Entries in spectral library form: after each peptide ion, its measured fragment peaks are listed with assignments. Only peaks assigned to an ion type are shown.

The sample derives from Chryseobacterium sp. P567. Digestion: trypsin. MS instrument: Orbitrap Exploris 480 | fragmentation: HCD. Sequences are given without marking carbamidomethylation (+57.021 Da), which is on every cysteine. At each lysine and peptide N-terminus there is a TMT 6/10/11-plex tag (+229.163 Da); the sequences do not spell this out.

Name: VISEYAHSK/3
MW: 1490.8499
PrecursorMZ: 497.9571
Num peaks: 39
110.0710 100 immonium H
136.0755 54 immonium Y
181.1081 3 int. AH-CO
201.1231 1 int. IS
209.1032 6 int. AH
225.0981 4 int. HS
230.1699 22 cleaved tag
291.6812 17 y3-H2O++
300.6867 30 y3++
301.2432 5 a1
327.2002 3 y4-H2O++
329.2385 13 b1
336.2052 4 y4++
376.2755 29 y1
414.3284 2 a2
417.7369 2 y5++
442.3223 12 b2
445.2974 4 y2-H2O
463.3074 89 y2
491.9533 8 prec-H2O+++
501.3593 1 a3
511.3441 5 b3-H2O
515.2804 3 b7++
525.7722 2 y7++
529.3539 13 b3
558.7981 2 b8++
600.3658 27 y3
630.4019 10 a4
640.3859 7 b4-H2O
658.3967 65 b4
671.4034 10 y4
793.4645 10 a5
803.4484 1 b5-H2O
821.4589 40 b5
834.4675 3 y5
864.5023 4 a6
874.4842 1 b6-H2O
892.4955 30 b6
1050.5441 2 y7
Conf.: very high

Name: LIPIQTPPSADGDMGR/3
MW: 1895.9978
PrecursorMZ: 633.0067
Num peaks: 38
157.0969 4 int. PS-CO
158.0924 3 y1-NH3
167.0812 4 int. PS-H2O
175.1187 9 y1
183.1490 3 int. IP-CO
185.0920 6 int. PS
187.0712 3 int. AD
211.1438 3 int. IP
212.1027 6 int. QT-H2O
215.1134 3 y2-NH3
230.1128 3 int. QT
230.1700 21 cleaved tag
232.1403 3 y2
315.2594 5 a1
339.2026 5 int. PIQ
343.2541 30 b1
363.1807 29 y3
371.1569 2 int. PSAD
428.3424 7 a2
453.1926 16 y9++
456.3379 100 b2
501.7188 33 y10++
535.2288 23 y5
553.3900 6 b3
638.4794 9 a4
650.2566 7 y6
666.4745 41 b4
721.2917 10 y7
766.5415 3 a5
794.5328 18 b5
808.3240 21 y8
867.5845 3 a6
877.5725 4 b6-H2O
887.3664 3 y9-H2O
895.5801 7 b6
905.3756 46 y9
1002.4292 25 y10
1103.4802 4 y11
Conf.: very high

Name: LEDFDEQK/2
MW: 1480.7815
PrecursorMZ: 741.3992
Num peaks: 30
120.0807 5 immonium F
230.1702 100 cleaved tag
315.2593 17 a1
343.2544 26 b1
376.2759 29 y1
444.3026 8 a2
472.2969 24 b2
486.3230 1 y2-H2O
487.3078 4 y2-NH3
504.3343 21 y2
587.3237 65 b3
615.3663 6 y3-H2O
633.3768 46 y3
706.3950 3 a4
730.3953 1 y4-H2O
731.3792 1 y4-NH3
732.3898 11 prec-H2O++
734.3914 8 b4
748.4033 13 y4
849.4177 51 b5
895.4715 39 y5
950.4689 5 a6
978.4598 22 b6
992.4831 2 y6-H2O
993.4717 2 y6-NH3
1010.4967 18 y6
1078.5232 6 a7
1106.5162 15 b7
1121.5283 4 y7-H2O
1139.5411 22 y7
Conf.: very high